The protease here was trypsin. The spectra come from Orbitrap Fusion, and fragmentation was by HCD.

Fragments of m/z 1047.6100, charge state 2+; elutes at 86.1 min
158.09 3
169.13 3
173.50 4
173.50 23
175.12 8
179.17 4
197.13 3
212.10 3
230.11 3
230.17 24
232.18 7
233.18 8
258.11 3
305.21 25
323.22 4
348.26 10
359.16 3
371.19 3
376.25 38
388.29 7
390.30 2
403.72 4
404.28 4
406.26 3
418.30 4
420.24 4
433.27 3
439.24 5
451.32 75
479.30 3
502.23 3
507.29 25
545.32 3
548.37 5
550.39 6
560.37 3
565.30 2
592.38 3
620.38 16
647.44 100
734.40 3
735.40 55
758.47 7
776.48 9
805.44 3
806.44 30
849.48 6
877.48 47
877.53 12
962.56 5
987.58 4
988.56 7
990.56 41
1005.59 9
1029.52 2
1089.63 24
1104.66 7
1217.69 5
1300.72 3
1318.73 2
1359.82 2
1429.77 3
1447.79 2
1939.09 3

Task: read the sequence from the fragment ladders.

For the precursor at m/z 1047.6100 in charge state 2+, the neutral mass is 2093.205 Da.

Starting from water plus a proton (19.018), the y series reads from the C-terminus:
y1 451.32: +432.30 = K(+304.21)
y2 550.39: +99.07 = V
y3 647.44: +97.05 = P
y4 776.48: +129.04 = E
y5 877.53: +101.05 = T
y6 1005.59: +128.06 = Q
y7 1104.66: +99.07 = V
y? 1359.82: +255.16 = maybe R + V; order not shown
Spacing between the final y ion and MH+: 734.39 = a gap, left open

Start at 1.007 (a proton) and follow the b series from the N-terminus:
b1 376.25: +375.24 = A with the terminal +304.21
b2 507.29: +131.04 = M
b3 620.38: +113.09 = L/I
b4 735.40: +115.02 = D
b5 806.44: +71.04 = A
b6 877.48: +71.04 = A
b7 990.56: +113.08 = L/I
b8 1089.63: +99.07 = V
b9 1217.69: +128.06 = Q
b10 1318.73: +101.04 = T
b11 1447.79: +129.06 = E
Subtracting water and the last b ion from MH+: 628.41 = a gap, left open

Matched peptide: [TMTpro]-AMLDAALVQTEPVK[TMTpro]. Calculated mass: 2093.205 Da. These steps cannot tell L from I.

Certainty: very strong
Identified fragments: 647.44 y(3), 451.32 y(1), 735.40 b(4), 877.48 b(6), 990.56 b(7), 376.25 b(1), 806.44 b(5), 507.29 b(2), 305.21 intact tag, 1089.63 b(8), 620.38 b(3), 877.53 y(5), 348.26 a(1), 1005.59 y(6), 776.48 y(4), 988.56 y(6)-NH3, 1104.66 y(7), 758.47 y(4)-H2O, 550.39 y(2), 849.48 a(6), 962.56 a(7), 1217.69 b(9), 987.58 y(6)-H2O, 479.30 a(2), 592.38 a(3), 1300.72 b(10)-H2O, 212.10 QT-H2O internal, 1429.77 b(11)-H2O, 169.13 PV-CO internal, 371.19 LDAA internal, 230.11 QT internal, 359.16 QTE internal, 197.13 PV internal, 258.11 DAA internal, 1318.73 b(10), 1447.79 b(11), 1359.82 y(10)